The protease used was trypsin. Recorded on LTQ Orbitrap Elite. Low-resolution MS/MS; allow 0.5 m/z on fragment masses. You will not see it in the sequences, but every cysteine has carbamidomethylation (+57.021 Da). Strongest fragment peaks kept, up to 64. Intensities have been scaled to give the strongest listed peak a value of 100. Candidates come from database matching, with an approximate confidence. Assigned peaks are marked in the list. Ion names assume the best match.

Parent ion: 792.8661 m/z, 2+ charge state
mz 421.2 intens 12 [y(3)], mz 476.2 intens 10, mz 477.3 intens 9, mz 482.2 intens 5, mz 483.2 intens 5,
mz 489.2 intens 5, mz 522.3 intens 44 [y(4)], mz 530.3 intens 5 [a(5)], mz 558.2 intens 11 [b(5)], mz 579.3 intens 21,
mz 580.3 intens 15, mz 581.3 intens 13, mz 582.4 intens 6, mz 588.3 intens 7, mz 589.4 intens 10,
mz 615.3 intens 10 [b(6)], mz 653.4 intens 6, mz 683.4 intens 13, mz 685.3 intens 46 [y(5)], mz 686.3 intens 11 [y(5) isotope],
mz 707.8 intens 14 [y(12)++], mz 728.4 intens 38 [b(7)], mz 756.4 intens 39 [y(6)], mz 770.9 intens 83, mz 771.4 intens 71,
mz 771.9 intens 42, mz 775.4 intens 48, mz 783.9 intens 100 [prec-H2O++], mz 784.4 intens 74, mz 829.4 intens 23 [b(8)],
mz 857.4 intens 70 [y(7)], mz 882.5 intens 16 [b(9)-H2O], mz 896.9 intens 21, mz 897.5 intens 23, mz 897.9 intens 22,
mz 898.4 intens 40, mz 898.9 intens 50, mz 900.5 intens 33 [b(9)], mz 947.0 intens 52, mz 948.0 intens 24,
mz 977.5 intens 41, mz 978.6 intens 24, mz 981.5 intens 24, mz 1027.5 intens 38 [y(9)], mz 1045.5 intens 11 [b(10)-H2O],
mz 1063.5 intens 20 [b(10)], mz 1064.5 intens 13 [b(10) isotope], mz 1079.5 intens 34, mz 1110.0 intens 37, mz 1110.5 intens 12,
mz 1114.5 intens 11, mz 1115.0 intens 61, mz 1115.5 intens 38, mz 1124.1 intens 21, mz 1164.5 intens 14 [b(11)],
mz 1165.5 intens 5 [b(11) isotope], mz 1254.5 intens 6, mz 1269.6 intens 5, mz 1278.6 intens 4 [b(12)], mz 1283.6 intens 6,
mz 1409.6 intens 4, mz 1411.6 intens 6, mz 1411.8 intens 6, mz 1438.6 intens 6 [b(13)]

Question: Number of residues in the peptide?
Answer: 14 residues in total.

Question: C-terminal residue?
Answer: Lysine (K).

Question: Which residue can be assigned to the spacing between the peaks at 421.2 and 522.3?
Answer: Delta = 101.1; match: threonine (T) (residue mass 101.0).

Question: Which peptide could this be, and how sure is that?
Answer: GLEEEGITAYTNCK
Probability correct: 0.99
Not ruled out: n/a